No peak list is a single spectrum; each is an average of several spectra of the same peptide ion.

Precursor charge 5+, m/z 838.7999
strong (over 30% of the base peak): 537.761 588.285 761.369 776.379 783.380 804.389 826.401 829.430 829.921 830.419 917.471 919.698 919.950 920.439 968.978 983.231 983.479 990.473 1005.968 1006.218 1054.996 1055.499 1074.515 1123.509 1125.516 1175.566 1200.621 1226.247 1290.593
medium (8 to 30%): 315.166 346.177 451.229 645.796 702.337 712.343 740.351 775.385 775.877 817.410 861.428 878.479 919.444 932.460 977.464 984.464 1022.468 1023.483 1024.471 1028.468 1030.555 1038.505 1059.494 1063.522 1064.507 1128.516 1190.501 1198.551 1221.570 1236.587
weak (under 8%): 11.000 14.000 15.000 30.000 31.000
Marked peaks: 712.34: y6+, 783.38: y7+ +A, 920.44: y8+ +H, 977.46: y9+ +G, 1074.52: y10+ +P, 537.76: y10++, 1175.57: y11+ +T, 588.29: y11++, 1290.59: y12+ +D, 645.80: y12++, 702.34: y13++ +L, 775.88: y14++ +F, 826.40: y15++ +T, 1221.57: y22++, 315.17: b4+, 776.38: y14++ isotope
Peptide call: VASGEAGGITQHIGAYHVETENGM[+15.9949]ITFLDTPGHAAFTSMR
Assignment confidence: 90%
PTMs: oxidation on M24; Elemental formula: C181H277N51O60S2; Monoisotopic mass: 4188.9633 Da; Source protein: Translation initiation factor IF-2 (infB, P0A705); Position in protein: 416-455

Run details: The sample analysed here came from Escherichia coli. Dissociation method: HCD.